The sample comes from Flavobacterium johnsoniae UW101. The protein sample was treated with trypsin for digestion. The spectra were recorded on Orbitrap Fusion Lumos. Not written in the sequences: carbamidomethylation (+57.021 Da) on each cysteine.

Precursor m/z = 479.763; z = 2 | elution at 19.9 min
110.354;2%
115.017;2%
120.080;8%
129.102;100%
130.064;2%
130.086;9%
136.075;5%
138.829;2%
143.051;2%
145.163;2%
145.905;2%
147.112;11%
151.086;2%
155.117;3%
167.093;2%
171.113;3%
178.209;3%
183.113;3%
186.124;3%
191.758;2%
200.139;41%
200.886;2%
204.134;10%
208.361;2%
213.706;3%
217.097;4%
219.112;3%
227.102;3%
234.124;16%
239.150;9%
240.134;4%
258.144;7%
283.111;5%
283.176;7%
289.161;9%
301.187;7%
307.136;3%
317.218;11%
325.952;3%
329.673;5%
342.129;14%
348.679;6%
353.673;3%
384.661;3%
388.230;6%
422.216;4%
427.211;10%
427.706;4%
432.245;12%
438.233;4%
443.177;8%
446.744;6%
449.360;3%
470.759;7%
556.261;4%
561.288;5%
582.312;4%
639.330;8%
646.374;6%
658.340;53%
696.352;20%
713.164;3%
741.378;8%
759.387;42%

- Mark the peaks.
  m/z 147.112: y1
m/z 204.134: y2
m/z 317.218: y3
m/z 432.245: y4
m/z 561.288: y5
m/z 658.340: y6
m/z 329.673: y6 2+
m/z 759.387: y7
m/z 200.139: b2
m/z 301.187: b3
m/z 129.102: y1-H2O
m/z 130.086: y1-NH3
m/z 186.124: y2-H2O
m/z 741.378: y7-H2O
m/z 183.113: b2-NH3
m/z 283.176: b3-H2O
m/z 470.759: precursor-H2O 2+
m/z 171.113: LG internal
m/z 227.102: PE internal
m/z 342.129: PED internal
m/z 443.177: TPED internal

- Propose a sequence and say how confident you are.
  AKTPEDLGK, 99%

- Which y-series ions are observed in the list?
  y1, y2, y3, y4, y5, y6 and y7.

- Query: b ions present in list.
  b2 and b3.

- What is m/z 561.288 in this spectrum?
  It is y5 at m/z 561.288: the last 5 residues (EDLGK), charge 1+.

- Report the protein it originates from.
  Cytochrome c551/c552-like protein (Fjoh_0958, A5FLC7), residues 39 to 47.